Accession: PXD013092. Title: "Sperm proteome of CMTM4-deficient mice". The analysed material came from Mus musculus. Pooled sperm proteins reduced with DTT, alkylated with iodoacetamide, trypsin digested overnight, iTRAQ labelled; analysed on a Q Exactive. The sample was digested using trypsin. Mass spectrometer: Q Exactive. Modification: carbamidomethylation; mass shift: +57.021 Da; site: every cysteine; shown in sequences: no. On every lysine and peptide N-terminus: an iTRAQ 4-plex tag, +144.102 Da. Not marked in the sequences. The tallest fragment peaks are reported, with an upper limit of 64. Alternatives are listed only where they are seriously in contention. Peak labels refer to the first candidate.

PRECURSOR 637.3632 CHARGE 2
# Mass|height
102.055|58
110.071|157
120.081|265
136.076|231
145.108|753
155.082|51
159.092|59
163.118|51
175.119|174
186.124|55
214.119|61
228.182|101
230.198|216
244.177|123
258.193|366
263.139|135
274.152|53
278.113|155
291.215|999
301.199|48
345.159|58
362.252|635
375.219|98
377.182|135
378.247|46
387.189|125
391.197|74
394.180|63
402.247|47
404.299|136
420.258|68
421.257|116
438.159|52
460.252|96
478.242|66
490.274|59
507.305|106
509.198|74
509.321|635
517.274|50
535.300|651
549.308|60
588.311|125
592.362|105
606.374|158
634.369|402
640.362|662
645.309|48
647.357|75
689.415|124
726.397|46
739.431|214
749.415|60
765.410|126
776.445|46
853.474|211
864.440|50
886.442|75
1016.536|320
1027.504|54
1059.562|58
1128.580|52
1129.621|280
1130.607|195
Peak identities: 120.081 is F immonium, 136.076 is Y immonium, 145.108 is whole tag, 186.124 is int NV-CO, 214.119 is int NV, 230.198 is a(1), 258.193 is b(1), 278.113 is int YN, 291.215 is y(1), 345.159 is int NVM, 362.252 is y(2), 377.182 is int YNV, 421.257 is b(2), 507.305 is a(3), 509.321 is y(3), 535.300 is b(3), 606.374 is a(4), 634.369 is b(4), 640.362 is y(4), 739.431 is y(5), 765.410 is b(5), 853.474 is y(6), 1016.536 is y(7)
Proposed peptide: LYNVMFAK
Est. probability: 99%
Chemical formula: C55[13C]6H96N12[15N]2O13S; Theoretical neutral mass: 1272.7144 Da; Backbone bonds with an ion: 7 of 7; From protein: A-kinase anchor protein 3 (Akap3, O88987); Organism: Mus musculus